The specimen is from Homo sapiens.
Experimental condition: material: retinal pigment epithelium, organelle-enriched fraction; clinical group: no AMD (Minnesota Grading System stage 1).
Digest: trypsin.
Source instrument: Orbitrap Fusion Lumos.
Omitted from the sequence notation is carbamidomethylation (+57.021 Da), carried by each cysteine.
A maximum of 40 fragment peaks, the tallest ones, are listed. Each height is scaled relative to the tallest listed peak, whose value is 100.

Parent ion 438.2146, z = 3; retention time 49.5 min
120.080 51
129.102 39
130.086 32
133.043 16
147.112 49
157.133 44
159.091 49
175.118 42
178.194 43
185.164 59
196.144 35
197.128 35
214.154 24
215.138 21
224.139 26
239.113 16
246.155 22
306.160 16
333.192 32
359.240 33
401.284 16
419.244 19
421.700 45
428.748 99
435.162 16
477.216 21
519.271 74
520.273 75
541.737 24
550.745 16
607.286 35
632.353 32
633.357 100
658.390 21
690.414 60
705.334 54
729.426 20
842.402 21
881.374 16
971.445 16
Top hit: VLEEHGEWWK (almost certain, 99%)
Mods: none | Theoretical neutral mass: 1311.6248 Da | Precursor error: -2.1 ppm | Cleavages seen: 8 of 9 | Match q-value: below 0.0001 | Protein match: Tyrosine-protein kinase Lyn (LYN, P07948) | Residues: 92-101 | Taxon: Homo sapiens | Neutral mass: 1311.622 Da | Order not shown by the fragments: G6-E7
Annotation: y1-18 129.102, y1-17 130.086, y1 147.112, W immonium 159.091, a2 185.164, y2 333.192, y6^2 421.700, y7-18^2 477.216, y3 519.271, y8-18^2 541.737, y8^2 550.745, y9^2 607.286, y5 705.334, y6 842.402, y7 971.445